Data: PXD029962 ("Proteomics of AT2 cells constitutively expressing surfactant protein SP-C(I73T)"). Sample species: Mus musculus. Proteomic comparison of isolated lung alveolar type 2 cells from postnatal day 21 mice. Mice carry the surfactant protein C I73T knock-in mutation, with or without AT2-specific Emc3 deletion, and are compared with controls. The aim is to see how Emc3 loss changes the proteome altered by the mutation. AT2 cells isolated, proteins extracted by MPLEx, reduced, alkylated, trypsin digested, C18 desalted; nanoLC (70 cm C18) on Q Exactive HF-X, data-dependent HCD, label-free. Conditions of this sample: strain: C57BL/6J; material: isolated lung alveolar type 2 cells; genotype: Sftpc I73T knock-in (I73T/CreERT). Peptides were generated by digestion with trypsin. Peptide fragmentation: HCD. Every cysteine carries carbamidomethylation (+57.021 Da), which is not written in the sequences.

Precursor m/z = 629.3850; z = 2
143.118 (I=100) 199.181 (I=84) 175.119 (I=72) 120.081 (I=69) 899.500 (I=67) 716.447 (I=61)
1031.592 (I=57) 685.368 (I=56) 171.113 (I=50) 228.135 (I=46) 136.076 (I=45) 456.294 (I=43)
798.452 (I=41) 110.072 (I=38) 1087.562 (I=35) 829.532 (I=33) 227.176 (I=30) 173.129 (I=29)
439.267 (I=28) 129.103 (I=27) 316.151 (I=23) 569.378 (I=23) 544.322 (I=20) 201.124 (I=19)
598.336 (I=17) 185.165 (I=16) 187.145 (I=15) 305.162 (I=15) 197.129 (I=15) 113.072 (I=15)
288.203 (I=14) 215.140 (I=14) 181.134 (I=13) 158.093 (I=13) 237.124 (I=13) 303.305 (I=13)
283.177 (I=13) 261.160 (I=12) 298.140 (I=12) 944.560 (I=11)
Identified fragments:
120.081 immonium F
158.093 y1-NH3
173.129 internal LS-CO
175.119 y1
199.181 a2
201.124 internal LS
227.176 b2
261.160 internal IF
288.203 y2
298.140 internal LSD-H2O
316.151 internal LSD
439.267 y4-NH3
456.294 y4
569.378 y5
716.447 y6
829.532 y7
944.560 y8
1031.592 y9
Rank 1: LLSDIFIPALR, probability 99%
Elemental formula: C60H100N14O15
Theoretical neutral mass: 1256.7493 Da
Cleavages seen: 8 of 10
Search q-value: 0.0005
Protein's organism: Mus musculus
Observed mass: 1256.755 Da